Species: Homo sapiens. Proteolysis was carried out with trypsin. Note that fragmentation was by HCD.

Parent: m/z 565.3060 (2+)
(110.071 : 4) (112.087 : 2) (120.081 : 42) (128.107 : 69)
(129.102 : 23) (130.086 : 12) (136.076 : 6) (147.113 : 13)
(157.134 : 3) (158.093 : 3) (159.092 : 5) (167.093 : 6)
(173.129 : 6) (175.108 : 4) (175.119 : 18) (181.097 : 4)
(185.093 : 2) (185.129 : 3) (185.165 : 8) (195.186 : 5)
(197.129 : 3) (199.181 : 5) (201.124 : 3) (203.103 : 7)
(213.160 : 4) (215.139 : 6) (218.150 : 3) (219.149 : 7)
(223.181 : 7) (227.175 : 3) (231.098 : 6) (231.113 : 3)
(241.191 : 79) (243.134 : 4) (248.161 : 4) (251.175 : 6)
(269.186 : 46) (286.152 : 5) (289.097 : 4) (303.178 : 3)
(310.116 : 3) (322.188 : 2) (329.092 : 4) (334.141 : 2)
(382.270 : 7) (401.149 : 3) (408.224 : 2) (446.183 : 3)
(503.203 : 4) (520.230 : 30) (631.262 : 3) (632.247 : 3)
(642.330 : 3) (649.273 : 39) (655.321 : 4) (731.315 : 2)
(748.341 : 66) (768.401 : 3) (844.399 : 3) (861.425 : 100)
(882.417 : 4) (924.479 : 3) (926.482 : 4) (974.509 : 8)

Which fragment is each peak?
y1 +R = 175.119, y2 +Q = 303.178, y4 +GC[Carbamidomethyl] = 520.230, y5 +E = 649.273, y6 +V = 748.341, y7 +I = 861.425, y8 +I = 974.509, b2 +[Acetyl]-LI = 269.186, b3 +I = 382.270, y1-NH3 = 158.093, y2-NH3 = 286.152, y3-NH3 = 446.183, y4-NH3 = 503.203, y5-H2O = 631.262, y5-NH3 = 632.247, y6-NH3 = 731.315, y7-NH3 = 844.399, b2-H2O = 251.175, a1 = 128.107, a2 = 241.191, internal IV-CO = 185.165, internal II-CO = 199.181, internal IV = 213.160, internal II = 227.175, internal C[Carbamidomethyl]Q = 289.097, imm R-NH3 = 112.087

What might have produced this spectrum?
1. [Acetyl]-LIIVEGC[Carbamidomethyl]QR | very high

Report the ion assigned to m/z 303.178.
The ion observed at m/z 303.178 is y2. It represents the last 2 residues (QR), charge 1+.

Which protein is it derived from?
Sodium/potassium-transporting ATPase subunit alpha-1 (ATP1A1, P05023), residues 699 to 707; it is shared, with other genes numbering 4.

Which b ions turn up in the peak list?
b2 and b3.

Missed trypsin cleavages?
Count: 0.